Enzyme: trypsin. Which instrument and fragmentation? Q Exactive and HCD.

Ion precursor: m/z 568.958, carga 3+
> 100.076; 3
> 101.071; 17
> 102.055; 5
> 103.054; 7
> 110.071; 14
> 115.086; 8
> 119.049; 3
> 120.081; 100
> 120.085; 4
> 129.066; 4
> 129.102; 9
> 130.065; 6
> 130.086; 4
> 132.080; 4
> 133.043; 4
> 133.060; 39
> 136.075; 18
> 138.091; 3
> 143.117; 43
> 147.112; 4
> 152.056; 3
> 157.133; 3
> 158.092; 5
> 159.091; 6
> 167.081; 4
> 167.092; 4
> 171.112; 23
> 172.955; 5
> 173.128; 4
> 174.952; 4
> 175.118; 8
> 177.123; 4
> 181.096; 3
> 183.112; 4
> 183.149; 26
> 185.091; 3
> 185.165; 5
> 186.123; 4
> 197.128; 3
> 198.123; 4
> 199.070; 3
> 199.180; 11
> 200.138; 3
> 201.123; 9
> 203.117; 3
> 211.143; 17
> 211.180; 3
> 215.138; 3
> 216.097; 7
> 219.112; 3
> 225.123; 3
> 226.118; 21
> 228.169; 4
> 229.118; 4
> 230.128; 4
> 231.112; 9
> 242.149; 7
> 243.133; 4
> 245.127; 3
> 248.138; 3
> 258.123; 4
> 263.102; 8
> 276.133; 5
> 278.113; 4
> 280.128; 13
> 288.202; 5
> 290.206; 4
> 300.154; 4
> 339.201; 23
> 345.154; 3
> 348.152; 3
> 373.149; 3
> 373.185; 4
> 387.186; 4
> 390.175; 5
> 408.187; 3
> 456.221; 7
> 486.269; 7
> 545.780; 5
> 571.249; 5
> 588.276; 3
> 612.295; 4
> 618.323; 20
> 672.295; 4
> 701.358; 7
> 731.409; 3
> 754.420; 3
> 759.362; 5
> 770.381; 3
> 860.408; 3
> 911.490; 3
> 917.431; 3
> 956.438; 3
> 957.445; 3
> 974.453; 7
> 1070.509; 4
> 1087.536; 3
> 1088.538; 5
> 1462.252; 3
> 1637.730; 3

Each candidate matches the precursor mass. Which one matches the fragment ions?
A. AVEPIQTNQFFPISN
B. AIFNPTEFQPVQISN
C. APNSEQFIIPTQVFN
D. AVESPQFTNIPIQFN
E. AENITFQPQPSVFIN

It's D: AVESPQFTNIPIQFN. Series b and y, matched ions: 3 for A, 1 for B, 2 for C, 13 for D and 1 for E.

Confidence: very high, 99%
Labelled peaks: 101.071 -> imm Q, 102.055 -> imm E, 120.081 -> imm F, 133.060 -> y1, 143.117 -> a2, 171.112 -> b2, 263.102 -> y2-17, 280.128 -> y2, 300.154 -> b3, 339.201 -> internal PIQ, 373.185 -> internal PQF, 387.186 -> b4, 390.175 -> y3-18, 408.187 -> y3, 486.269 -> internal PIQF, 588.276 -> internal PQFTN, 612.295 -> b6, 618.323 -> y5, 701.358 -> internal PQFTNI, 731.409 -> y6, 759.362 -> b7, 860.408 -> b8, 956.438 -> b9-18, 957.445 -> b9-18+i, 974.453 -> b9, 1070.509 -> b10-17, 1087.536 -> b10